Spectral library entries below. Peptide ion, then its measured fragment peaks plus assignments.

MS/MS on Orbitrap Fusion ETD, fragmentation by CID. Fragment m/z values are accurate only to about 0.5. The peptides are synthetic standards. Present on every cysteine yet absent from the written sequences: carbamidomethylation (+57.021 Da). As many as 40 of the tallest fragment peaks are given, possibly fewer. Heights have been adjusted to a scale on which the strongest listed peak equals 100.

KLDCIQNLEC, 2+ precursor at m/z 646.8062
290.1 21 (y2-H2O)
308.1 18 (y2)
357.2 7 (b3)
421.2 9 (y3)
493.3 5 (b8^2)
515.3 4
517.3 8 (b4)
535.3 22 (y4)
546.4 8
557.9 12 (b9^2)
561.4 5
576.3 5
602.4 15 (a5)
603.4 6
614.4 4
615.4 4
618.5 13
624.4 7
628.4 20
629.3 19
630.3 30 (b5)
631.3 7 (b5 13C)
637.6 43 (p-H2O^2)
638.3 29
663.3 15 (y5)
664.3 4 (y5 13C)
701.5 4
758.4 31 (b6)
759.4 8
776.4 6 (y6)
872.5 16 (b7)
936.3 4 (y7)
968.5 4 (b8-NH3)
985.6 70 (b8)
986.6 20 (b8 13C)
1051.5 4 (y8)
1091.6 5
1097.5 5 (b9-NH3)
1114.6 100 (b9)
1115.5 24 (b9 13C)
Certainty: very strong